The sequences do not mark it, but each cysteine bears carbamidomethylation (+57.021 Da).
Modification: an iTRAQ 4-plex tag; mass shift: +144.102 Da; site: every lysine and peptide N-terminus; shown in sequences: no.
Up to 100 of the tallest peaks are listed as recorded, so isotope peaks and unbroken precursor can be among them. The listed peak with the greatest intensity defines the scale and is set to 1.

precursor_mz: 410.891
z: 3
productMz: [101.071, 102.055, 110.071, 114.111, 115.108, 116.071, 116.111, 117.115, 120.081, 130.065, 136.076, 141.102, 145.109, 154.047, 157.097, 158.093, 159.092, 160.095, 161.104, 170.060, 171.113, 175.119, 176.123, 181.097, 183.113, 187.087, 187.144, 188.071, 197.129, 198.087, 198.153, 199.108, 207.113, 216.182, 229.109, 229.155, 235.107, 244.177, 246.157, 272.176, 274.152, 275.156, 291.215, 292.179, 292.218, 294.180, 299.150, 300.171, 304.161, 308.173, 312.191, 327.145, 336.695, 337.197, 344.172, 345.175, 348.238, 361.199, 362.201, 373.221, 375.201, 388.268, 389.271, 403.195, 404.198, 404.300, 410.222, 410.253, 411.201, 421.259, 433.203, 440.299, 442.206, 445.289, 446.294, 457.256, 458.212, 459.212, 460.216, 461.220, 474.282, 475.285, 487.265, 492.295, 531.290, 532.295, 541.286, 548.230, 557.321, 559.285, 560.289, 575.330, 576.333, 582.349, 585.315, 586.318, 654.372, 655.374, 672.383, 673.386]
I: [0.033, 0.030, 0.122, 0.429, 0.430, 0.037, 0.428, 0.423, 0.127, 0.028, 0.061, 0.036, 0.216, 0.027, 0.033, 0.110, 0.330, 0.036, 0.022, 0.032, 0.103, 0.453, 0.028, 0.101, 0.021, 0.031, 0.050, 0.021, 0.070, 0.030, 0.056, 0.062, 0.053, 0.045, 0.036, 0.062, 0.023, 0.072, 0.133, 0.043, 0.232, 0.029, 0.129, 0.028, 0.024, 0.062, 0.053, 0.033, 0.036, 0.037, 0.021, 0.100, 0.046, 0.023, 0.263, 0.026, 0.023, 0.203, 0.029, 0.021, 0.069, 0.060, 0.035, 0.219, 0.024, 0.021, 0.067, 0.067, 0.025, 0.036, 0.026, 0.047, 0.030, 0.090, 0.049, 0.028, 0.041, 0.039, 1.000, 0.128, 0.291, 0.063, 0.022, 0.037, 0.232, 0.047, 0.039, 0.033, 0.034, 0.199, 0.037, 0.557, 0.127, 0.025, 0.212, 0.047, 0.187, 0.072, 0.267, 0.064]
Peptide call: EEGVPTLWR - very high
Modifications: only the fixed ones; Theoretical neutral mass: 1229.6526 Da; Matched intensity: 76%; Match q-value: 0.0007; Protein match: Mitochondrial 2-oxoglutarate/malate carrier protein (Slc25a11, Q9CR62); Taxon: Mus musculus; Stretches of unproven order: none
Peak assignments: imm(E) (102.055), tag reporter (114.111), tag reporter (115.108), tag reporter (116.111), tag reporter (117.115), tag ion (145.109), int GV (157.097), y1-NH3 (158.093), imm(W) (159.092), imm(W) isotope (160.095), int PT-CO (171.113), y1 (175.119), y1 isotope (176.123), int PT-H2O (181.097), int VP (197.129), int PT (199.108), a1 (246.157), int LW-CO (272.176), b1 (274.152), b1 isotope (275.156), int PTL-H2O (294.180), int LW (300.171), int PTL (312.191), y5++ (336.695), y5++ isotope (337.197), y2-NH3 (344.172), y2-NH3 isotope (345.175), y2 (361.199), y2 isotope (362.201), a2 (375.201), b2 (403.195), b2 isotope (404.198), b3-H2O (442.206), y3-NH3 (457.256), b3 (460.216), b3 isotope (461.220), y3 (474.282), y3 isotope (475.285), a4 (531.290), a4 isotope (532.295), y4-H2O (557.321), b4 (559.285), b4 isotope (560.289), y4 (575.330), y4 isotope (576.333), y5-H2O (654.372), y5-H2O isotope (655.374), y5 (672.383), y5 isotope (673.386)

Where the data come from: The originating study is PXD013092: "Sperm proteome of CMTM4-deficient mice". This one is from Mus musculus. Sample conditions: material: sperm; itraq mix: Cmtm4 knockout and wild type. Proteolysis: trypsin. The data come from Q Exactive.